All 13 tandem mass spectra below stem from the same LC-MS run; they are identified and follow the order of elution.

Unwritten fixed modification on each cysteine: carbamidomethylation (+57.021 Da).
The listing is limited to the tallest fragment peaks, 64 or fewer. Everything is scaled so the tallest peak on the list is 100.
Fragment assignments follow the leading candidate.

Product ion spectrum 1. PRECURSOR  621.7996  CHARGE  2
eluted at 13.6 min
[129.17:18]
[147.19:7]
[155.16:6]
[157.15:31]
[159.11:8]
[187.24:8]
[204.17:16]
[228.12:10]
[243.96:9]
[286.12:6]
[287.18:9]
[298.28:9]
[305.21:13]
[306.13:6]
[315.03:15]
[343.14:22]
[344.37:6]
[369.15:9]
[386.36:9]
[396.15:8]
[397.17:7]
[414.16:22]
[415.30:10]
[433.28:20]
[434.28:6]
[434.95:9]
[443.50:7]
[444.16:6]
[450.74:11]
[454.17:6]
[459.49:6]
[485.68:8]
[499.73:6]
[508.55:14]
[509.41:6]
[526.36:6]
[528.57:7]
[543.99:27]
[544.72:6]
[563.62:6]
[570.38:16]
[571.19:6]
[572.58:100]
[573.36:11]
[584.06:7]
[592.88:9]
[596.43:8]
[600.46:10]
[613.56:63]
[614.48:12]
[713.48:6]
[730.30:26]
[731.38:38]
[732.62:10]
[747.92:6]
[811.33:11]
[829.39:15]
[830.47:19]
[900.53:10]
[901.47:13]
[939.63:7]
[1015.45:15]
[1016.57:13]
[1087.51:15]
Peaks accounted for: 129.17 [a2 or y1-H2O], 147.19 [y1], 157.15 [b2], 204.17 [y2], 228.12 [b3], 287.18 [y3-H2O], 305.21 [y3], 343.14 [b4], 396.15 [b5-H2O], 414.16 [b5], 433.28 [y5], 434.28 [y5 isotope], 450.74 [y9^2+], 508.55 [y10^2+], 543.99 [y11^2+], 570.38 [y6], 571.19 [y6 isotope], 572.58 [y12^2+], 730.30 [y7], 829.39 [y8], 900.53 [y9], 1015.45 [y10]
Candidates:
* VGADAVCHGATGK | confident
Elemental formula: C50H83N17O18S; From protein: Argininosuccinate synthase (argG, A0A1S1P3R3); Measured neutral mass: 1241.585 Da

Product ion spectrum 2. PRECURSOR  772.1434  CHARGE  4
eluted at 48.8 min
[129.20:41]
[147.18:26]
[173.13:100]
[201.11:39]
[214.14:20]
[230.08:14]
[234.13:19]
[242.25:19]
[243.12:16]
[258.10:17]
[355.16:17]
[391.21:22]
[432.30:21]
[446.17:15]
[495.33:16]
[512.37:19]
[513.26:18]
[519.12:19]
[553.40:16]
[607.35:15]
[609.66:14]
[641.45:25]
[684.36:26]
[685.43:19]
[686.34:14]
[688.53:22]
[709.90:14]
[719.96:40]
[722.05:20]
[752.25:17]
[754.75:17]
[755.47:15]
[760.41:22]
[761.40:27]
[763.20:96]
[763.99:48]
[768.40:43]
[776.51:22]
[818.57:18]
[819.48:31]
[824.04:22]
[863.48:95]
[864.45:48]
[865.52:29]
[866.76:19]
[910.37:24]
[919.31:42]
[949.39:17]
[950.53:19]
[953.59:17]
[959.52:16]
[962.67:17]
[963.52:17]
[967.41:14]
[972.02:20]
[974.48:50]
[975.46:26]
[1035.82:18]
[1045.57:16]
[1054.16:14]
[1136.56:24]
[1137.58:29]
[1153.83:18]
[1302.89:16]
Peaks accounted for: 129.20 [y1-H2O], 147.18 [y1], 173.13 [a2], 201.11 [b2], 242.25 [y2-H2O], 355.16 [b4-H2O], 391.21 [y3], 432.30 [y7^2+], 760.41 [b8], 776.51 [y6], 824.04 [b17-H2O^2+], 863.48 [y7], 864.45 [y7 isotope], 919.31 [b19^2+], 962.67 [y28^3+ or y8], 1136.56 [y10]
Candidates:
* TVTATGQTKPPAPGQTQGDISSVSQEQMLK | fairly confident
Elemental formula: C129H217N37O48S; Measured neutral mass: 3084.544 Da

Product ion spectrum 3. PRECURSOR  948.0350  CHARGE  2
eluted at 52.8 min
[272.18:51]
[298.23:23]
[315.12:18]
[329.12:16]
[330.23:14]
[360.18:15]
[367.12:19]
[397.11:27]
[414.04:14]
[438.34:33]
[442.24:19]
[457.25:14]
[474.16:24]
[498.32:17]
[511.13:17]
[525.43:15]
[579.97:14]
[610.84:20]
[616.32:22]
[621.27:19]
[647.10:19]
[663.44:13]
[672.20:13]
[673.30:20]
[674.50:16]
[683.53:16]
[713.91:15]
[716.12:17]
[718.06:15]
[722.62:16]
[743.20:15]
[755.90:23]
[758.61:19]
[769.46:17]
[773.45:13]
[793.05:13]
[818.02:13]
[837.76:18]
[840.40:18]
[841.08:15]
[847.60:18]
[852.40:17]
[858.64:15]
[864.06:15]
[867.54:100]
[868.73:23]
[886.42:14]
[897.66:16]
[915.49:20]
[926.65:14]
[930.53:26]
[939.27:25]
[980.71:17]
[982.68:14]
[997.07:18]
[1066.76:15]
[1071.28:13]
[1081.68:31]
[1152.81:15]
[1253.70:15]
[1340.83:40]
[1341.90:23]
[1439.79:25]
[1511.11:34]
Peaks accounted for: 272.18 [y2 or b3], 438.34 [b5-H2O], 498.32 [y4], 841.08 [y17^2+], 867.54 [y8], 868.73 [y8 isotope], 897.66 [y18^2+ or b10-H2O], 915.49 [b10], 939.27 [prec-H2O^2+], 980.71 [y9], 1081.68 [y10], 1152.81 [y11], 1253.70 [y12], 1340.83 [y13], 1341.90 [y13 isotope], 1439.79 [y14], 1511.11 [y15]
Candidates:
* TLGIAVSTATIPGSKPEPR | confident
Elemental formula: C83H143N23O27; From protein: Dihydroxyacetone kinase (Glycerone kinase) (dhaK, A0A2N9AWM6); Measured neutral mass: 1894.055 Da

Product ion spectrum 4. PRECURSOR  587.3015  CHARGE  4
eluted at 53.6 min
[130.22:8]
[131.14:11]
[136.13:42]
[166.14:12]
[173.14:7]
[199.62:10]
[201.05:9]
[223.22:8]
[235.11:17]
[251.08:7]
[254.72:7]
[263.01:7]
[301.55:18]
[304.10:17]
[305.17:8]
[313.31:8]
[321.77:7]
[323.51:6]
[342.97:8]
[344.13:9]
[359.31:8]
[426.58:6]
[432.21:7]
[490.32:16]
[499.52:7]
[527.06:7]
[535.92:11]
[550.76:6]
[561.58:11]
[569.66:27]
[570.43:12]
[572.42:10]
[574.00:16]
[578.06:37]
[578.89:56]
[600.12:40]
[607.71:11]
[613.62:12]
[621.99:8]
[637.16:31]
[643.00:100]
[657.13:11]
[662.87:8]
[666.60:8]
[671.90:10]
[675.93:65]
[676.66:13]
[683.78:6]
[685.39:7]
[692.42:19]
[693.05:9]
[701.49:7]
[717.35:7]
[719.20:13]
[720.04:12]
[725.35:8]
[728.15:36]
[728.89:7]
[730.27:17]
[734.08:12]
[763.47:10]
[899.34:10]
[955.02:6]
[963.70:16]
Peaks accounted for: 131.14 [a2], 136.13 [imm(Y)], 166.14 [y2^2+], 304.10 [b3-H2O], 313.31 [y2-H2O], 359.31 [y6^2+], 561.58 [y16^3+], 600.12 [y17^3+], 643.00 [y18^3+], 657.13 [y12^2+], 675.93 [y19^3+], 692.42 [y13^2+], 701.49 [b14-H2O^2+], 717.35 [y6], 728.15 [y14^2+], 730.27 [y20^3+], 899.34 [y17^2+ or b18-H2O^2+], 963.70 [y18^2+]
Candidates:
* ASYVEDNLAAATGRLPDAAERR | confident
Elemental formula: C98H160N32O35; Measured neutral mass: 2345.177 Da

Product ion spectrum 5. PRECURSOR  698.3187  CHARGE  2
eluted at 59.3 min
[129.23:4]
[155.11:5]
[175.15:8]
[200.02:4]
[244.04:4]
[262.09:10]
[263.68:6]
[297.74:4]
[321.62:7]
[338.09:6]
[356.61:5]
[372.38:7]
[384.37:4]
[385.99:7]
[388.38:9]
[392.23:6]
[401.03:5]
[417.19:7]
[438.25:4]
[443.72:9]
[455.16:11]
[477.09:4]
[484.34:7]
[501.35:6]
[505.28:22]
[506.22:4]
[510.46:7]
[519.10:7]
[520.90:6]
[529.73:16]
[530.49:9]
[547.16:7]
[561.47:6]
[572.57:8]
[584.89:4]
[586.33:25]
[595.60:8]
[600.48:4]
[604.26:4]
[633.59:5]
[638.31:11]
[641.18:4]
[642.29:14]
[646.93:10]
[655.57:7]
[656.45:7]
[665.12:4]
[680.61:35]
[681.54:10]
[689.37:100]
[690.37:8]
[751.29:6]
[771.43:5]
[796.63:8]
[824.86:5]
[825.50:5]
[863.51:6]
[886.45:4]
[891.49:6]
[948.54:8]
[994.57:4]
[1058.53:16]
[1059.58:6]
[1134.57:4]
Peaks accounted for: 175.15 [y1], 262.09 [y2], 338.09 [b3], 443.72 [y7^2+], 501.35 [y8^2+], 505.28 [y4], 506.22 [y4 isotope], 510.46 [b5], 529.73 [y9^2+], 586.33 [y10^2+], 642.29 [y5], 689.37 [prec-H2O^2+], 771.43 [y6], 886.45 [y7], 891.49 [b8], 948.54 [b9], 1058.53 [y9], 1059.58 [y9 isotope], 1134.57 [b10]
Candidates:
* [Gln->pyro-Glu]-QLIGDDEHGWSR | confident
Elemental formula: C60H86N18O21; From protein: Phosphoenolpyruvate carboxykinase (ATP) (pckA, A9W382); Measured neutral mass: 1394.623 Da

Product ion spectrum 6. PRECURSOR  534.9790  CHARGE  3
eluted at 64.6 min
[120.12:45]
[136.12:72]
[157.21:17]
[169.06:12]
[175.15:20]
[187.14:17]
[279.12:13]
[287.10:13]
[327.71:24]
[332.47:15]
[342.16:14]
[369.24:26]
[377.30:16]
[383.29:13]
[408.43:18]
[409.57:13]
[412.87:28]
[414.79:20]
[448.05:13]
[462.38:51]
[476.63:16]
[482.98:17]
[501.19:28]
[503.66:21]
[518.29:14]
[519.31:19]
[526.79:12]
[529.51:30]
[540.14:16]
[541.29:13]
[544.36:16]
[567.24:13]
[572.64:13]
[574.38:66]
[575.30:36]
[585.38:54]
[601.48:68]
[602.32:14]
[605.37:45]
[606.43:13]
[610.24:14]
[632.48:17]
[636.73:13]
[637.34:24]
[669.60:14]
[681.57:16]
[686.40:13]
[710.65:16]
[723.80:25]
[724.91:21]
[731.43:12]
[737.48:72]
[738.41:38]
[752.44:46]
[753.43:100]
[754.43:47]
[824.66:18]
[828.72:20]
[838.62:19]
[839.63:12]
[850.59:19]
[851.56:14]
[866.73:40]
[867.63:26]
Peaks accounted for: 136.12 [imm(Y)], 369.24 [b3 or y7^2+], 377.30 [b7^2+], 574.38 [y6], 585.38 [b5], 737.48 [y7], 738.41 [y7 isotope], 752.44 [y14^2+], 753.43 [b7], 754.43 [b7 isotope], 850.59 [y8]
Candidates:
* VRIDTPALYGSIGLK | confident
Elemental formula: C73H123N19O21; From protein: Membrane protein insertase YidC (yidC, A9W590); Measured neutral mass: 1601.915 Da

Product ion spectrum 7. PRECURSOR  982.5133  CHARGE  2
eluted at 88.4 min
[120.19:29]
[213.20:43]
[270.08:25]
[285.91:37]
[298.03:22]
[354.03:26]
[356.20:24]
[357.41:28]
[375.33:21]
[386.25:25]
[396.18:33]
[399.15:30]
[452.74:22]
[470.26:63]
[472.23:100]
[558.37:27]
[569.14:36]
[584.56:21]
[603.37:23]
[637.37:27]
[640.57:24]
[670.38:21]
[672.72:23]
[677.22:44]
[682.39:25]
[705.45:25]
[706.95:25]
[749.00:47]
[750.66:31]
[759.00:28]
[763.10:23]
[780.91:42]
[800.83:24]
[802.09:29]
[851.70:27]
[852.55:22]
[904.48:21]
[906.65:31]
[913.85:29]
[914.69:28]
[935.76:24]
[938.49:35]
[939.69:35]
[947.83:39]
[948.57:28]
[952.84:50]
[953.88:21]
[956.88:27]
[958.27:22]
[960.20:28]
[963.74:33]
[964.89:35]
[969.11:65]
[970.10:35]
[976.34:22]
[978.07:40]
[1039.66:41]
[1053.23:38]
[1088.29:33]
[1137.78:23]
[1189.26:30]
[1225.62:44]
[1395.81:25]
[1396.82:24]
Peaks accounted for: 120.19 [imm(F)], 213.20 [b2], 270.08 [y2-H2O], 375.33 [y3], 399.15 [b4], 472.23 [y4], 569.14 [b6], 603.37 [y5], 750.66 [y6], 851.70 [y7], 938.49 [y8], 1039.66 [y9], 1225.62 [y11], 1395.81 [y13], 1396.82 [y13 isotope]
Candidates:
* LVEGVAGLDATSTFMPSLR | confident
Elemental formula: C86H142N22O28S; From protein: Uncharacterized protein (BK022_08715, A0A1S1P763); Measured neutral mass: 1963.012 Da

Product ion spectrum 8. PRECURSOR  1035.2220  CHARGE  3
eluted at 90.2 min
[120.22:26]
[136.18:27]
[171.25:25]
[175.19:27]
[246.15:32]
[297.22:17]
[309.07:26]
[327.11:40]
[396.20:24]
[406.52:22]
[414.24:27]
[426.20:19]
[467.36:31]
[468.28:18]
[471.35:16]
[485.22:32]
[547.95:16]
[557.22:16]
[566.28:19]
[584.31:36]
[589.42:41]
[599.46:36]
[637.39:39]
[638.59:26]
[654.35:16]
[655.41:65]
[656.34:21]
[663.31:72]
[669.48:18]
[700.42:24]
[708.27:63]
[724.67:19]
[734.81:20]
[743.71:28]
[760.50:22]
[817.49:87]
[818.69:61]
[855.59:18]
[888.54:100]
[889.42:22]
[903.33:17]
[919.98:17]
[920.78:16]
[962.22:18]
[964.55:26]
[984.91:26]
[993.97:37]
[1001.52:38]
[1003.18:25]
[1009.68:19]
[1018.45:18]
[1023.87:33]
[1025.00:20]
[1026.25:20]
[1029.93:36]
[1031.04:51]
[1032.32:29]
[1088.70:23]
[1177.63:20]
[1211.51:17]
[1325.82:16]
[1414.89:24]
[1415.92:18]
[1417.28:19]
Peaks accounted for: 120.22 [imm(F)], 136.18 [imm(Y)], 171.25 [b2], 175.19 [y1], 246.15 [y2], 396.20 [b5-H2O], 414.24 [b5], 471.35 [b6], 547.95 [b12^2+], 566.28 [b7-H2O], 584.31 [b7], 637.39 [b8-H2O], 655.41 [b8], 743.71 [y15^2+], 760.50 [y7], 817.49 [y8], 888.54 [y9], 889.42 [y9 isotope], 1001.52 [y10], 1088.70 [y11], 1177.63 [b13-H2O], 1414.89 [y14], 1415.92 [y14 isotope]
Candidates:
* VAAATGLAPENVTFIYAPTQSLAGSTQVVAR | fairly confident
Elemental formula: C138H223N37O44; From protein: Methenyltetrahydromethanopterin cyclohydrolase (mch, A0A1P8QVI0); Measured neutral mass: 3102.644 Da

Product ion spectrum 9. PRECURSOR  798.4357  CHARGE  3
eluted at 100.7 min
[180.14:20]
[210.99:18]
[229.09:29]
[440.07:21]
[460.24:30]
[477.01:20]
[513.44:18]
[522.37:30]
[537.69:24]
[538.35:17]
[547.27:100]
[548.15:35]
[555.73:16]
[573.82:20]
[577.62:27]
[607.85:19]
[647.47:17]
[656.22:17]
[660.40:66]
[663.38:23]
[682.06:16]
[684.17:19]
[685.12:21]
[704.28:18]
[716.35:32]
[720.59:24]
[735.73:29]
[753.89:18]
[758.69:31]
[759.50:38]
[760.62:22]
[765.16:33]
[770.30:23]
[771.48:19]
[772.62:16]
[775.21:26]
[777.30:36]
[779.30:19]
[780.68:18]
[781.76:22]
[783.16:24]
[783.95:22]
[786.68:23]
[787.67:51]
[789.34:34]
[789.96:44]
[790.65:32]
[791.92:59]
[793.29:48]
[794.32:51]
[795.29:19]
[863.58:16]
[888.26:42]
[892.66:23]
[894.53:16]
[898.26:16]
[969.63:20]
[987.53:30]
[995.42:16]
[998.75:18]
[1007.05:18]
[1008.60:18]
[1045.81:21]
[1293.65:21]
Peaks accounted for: 229.09 [b2], 440.07 [b4], 460.24 [y4], 547.27 [y5], 548.15 [y5 isotope], 647.47 [b13^2+], 660.40 [y6], 753.89 [b15^2+ or y14-H2O^2+], 759.50 [y7], 760.62 [y7 isotope], 987.53 [y9], 1007.05 [b20-H2O^2+], 1293.65 [b13]
Candidates:
* LDPNATSVAEPVVIVEVLSPSTR | fairly confident
Elemental formula: C105H177N27O36; From protein: Putative restriction endonuclease domain-containing protein (BK022_13400, A0A1S1NZW8); Measured neutral mass: 2392.285 Da

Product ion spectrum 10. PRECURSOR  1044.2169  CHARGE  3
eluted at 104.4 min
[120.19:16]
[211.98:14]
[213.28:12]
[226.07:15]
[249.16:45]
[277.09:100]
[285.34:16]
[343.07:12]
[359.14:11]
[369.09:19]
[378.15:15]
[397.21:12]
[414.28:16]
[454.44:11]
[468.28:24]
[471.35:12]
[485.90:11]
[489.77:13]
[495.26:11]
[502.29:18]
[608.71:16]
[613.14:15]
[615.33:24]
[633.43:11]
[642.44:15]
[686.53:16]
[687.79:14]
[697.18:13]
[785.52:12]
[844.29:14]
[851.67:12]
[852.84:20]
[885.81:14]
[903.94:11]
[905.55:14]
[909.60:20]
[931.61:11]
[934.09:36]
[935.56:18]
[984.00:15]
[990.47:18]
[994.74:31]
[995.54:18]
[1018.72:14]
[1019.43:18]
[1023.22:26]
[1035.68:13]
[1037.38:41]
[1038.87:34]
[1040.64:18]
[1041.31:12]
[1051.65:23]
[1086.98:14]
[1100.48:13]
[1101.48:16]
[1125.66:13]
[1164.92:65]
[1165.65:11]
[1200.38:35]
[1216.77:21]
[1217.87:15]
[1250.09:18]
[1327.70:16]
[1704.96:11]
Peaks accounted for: 120.19 [imm(F)], 249.16 [a2], 277.09 [b2], 359.14 [y3-H2O], 608.71 [y11^2+], 615.33 [b6-H2O], 633.43 [b6], 785.52 [b8-H2O], 852.84 [y15^2+], 905.55 [y8], 909.60 [y16^2+], 931.61 [b10], 994.74 [y18^2+], 1100.48 [y20^2+], 1101.48 [y10-H2O], 1125.66 [b12-H2O], 1164.92 [y22^2+], 1200.38 [y23^2+], 1216.77 [y11], 1217.87 [y11 isotope], 1250.09 [y24^2+], 1327.70 [y12-NH3]
Candidates:
* FEIATAVAGAVLGINPFDQPDVEASKIETK | fairly confident
Elemental formula: C141H224N34O46; From protein: Transaldolase (tal, A0AAX3WE21); Measured neutral mass: 3129.629 Da

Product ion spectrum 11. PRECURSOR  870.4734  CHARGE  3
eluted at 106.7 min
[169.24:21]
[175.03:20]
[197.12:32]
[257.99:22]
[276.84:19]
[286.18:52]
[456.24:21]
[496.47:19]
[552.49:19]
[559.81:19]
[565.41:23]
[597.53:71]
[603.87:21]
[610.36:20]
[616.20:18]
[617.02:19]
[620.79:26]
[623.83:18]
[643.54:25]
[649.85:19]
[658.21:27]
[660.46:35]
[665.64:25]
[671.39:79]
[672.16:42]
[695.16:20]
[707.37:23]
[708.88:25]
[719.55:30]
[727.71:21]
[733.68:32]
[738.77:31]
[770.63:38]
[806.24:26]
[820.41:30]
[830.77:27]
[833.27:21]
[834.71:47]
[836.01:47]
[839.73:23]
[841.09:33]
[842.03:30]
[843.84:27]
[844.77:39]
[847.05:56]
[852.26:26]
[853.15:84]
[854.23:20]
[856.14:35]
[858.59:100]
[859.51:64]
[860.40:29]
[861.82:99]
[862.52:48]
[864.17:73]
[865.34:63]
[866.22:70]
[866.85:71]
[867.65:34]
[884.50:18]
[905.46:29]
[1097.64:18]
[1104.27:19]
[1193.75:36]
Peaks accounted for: 286.18 [b3], 597.53 [y12^2+], 660.46 [b6], 671.39 [y7], 708.88 [b14^2+], 770.63 [y8], 858.59 [b8], 859.51 [b8 isotope], 884.50 [y9], 1193.75 [y12]
Candidates:
* DGLVQFPTVM[Oxidation]GGVVPVINVPGIEAGK | fairly confident
Elemental formula: C118H193N29O35S; From protein: Phosphate-binding protein PstS (Mchl_5180, B7KV03); Measured neutral mass: 2608.398 Da

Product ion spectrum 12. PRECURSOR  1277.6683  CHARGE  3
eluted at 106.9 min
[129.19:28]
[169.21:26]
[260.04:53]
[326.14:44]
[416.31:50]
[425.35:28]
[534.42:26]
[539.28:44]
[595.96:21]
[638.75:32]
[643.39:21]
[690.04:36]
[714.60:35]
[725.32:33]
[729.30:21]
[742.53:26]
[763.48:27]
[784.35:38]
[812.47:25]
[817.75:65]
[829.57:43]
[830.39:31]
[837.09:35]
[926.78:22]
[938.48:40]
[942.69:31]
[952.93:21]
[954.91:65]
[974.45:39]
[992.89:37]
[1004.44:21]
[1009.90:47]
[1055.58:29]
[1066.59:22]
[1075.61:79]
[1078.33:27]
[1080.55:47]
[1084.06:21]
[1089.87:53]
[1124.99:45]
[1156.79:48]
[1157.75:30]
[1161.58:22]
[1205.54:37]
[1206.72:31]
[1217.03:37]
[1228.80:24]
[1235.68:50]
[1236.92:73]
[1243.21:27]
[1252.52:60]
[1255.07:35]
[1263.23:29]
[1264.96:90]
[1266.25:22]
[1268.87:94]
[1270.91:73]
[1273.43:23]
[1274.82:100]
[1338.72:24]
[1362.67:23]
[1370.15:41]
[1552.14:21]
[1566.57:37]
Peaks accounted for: 129.19 [y1-H2O], 260.04 [y2], 416.31 [y4], 643.39 [y6], 714.60 [y7], 812.47 [y8-NH3], 829.57 [y8], 942.69 [y9], 1004.44 [y19^2+], 1055.58 [y10], 1124.99 [b22^2+], 1156.79 [y11], 1157.75 [y11 isotope], 1252.52 [b11], 1370.15 [y13]
Candidates:
* TLRDGMGYDNELTSAAGAPDLVITNVTILDAVQGVIK | fairly confident
Elemental formula: C166H276N44O57S; From protein: Urease subunit alpha (ureC, A0A1S1P8W5); Measured neutral mass: 3829.983 Da

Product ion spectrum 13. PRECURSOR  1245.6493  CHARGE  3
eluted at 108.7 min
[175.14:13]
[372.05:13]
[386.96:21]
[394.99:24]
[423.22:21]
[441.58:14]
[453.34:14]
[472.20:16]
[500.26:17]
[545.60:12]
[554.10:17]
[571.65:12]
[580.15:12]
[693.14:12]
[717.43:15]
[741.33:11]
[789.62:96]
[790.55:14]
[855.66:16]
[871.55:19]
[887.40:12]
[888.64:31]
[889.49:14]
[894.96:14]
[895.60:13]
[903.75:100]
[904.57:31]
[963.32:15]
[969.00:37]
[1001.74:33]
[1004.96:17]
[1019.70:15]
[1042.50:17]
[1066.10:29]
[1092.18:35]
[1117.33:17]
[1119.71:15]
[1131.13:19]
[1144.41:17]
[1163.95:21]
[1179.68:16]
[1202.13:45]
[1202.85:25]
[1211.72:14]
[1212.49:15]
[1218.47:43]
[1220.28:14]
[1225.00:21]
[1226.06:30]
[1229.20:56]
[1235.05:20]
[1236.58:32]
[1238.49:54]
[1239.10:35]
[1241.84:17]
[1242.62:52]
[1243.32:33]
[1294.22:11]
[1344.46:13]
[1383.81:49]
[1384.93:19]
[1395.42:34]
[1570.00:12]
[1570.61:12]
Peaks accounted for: 175.14 [y1], 500.26 [b5], 789.62 [y7], 790.55 [y7 isotope], 871.55 [y8-NH3], 888.64 [y8], 889.49 [y8 isotope], 903.75 [y17^2+], 1001.74 [y9], 1117.33 [y32^3+], 1144.41 [y21-H2O^2+], 1202.13 [y22^2+], 1383.81 [y13], 1384.93 [y13 isotope], 1570.00 [b31-H2O^2+ or b16-NH3]
Candidates:
* AGEELVSGGFGLSEPRDDLPPLDPTALIVPLAAFDR | fairly confident
Elemental formula: C168H264N42O54; Measured neutral mass: 3733.926 Da

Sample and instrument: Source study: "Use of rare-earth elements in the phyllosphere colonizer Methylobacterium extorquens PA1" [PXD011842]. Derived from Methylorubrum extorquens PA1. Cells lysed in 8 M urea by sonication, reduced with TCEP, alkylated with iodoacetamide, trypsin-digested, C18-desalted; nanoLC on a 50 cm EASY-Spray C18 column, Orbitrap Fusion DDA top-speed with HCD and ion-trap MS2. Sample conditions: strain: PA1; material: bacterial cells; setting: in planta (Arabidopsis thaliana phyllosphere). Protein cleavage by trypsin. The peptide ions were fragmented by HCD; the mass spectrometer was Orbitrap Fusion. The fragment scans are low resolution (about ±0.5 m/z).